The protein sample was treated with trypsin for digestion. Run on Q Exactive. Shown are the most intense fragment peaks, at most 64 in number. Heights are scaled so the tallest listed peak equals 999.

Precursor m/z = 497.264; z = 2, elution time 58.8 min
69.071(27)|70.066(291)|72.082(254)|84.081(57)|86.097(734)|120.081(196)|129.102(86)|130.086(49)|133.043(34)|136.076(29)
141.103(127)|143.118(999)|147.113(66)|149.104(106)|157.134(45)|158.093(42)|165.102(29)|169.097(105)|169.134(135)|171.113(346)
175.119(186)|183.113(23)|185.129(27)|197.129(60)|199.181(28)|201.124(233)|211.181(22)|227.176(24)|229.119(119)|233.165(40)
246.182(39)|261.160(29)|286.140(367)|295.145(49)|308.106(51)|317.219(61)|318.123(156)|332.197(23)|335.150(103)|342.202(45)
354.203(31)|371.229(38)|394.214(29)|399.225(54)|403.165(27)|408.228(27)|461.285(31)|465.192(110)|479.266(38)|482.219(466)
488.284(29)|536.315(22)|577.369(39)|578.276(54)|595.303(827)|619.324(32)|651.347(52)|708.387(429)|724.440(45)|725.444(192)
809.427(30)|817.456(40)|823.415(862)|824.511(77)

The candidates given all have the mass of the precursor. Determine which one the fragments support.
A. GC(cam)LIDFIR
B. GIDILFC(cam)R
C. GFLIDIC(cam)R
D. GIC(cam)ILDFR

GIDILFC(cam)R (B). A count of matched b and y ions gives 2 for A, 9 for B, 2 for C and 4 for D.

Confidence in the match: very strong
Peak annotations: a2 = 143.118, y6 = 823.415, y4 = 595.303, imm(L/I) = 86.097, y3 = 482.219, y5 = 708.387, b3 = 286.140, b2 = 171.113, int. ID-CO = 201.124, imm(F) = 120.081, y1 = 175.119, y2-NH3 = 318.123, int. ID = 229.119, y3-NH3 = 465.192, y2 = 335.150, y4-NH3 = 578.276, b4 = 399.225, int. FC(cam) = 308.106, int. IDI = 342.202, y1-NH3 = 158.093, int. LF-CO = 233.165, a4 = 371.229, imm(C(cam)) = 133.043, int. LF = 261.160, int. IL-CO = 199.181, int. IL = 227.176